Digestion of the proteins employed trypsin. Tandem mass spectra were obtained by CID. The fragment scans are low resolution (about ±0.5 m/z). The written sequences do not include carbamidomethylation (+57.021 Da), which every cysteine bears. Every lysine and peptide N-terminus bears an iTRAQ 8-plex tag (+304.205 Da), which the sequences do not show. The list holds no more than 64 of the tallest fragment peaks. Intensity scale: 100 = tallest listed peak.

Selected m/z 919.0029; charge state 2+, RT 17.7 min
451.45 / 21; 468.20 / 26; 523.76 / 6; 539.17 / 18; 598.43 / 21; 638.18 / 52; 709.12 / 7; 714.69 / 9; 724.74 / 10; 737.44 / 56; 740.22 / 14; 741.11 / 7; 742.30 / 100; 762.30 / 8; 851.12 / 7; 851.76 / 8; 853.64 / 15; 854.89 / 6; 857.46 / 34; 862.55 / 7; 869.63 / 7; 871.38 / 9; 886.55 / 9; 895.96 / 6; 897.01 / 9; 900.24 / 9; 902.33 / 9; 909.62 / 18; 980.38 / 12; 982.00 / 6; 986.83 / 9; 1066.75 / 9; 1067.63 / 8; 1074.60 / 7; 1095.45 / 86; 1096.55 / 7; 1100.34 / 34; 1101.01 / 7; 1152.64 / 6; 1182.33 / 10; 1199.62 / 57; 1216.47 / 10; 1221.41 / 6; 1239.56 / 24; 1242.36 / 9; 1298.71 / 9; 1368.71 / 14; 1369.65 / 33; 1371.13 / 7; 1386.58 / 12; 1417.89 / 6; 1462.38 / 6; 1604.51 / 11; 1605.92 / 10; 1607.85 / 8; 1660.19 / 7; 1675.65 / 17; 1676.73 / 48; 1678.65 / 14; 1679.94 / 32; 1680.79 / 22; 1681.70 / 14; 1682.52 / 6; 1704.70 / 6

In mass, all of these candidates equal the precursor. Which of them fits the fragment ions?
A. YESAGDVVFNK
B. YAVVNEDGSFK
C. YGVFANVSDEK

Which one? B, YAVVNEDGSFK.

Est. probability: 0.99
Peaks accounted for: {"451.45": "y1", "598.43": "y2", "742.30": "y4", "857.46": "y5", "1100.34": "y7", "1199.62": "y8", "1298.71": "y9", "1369.65": "y10", "468.20": "b1", "539.17": "b2", "638.18": "b3", "737.44": "b4", "980.38": "b6", "1095.45": "b7", "1152.64": "b8", "1239.56": "b9", "1386.58": "b10", "1221.41": "b9-H2O", "1368.71": "b10-H2O", "1096.55": "b7 isotope"}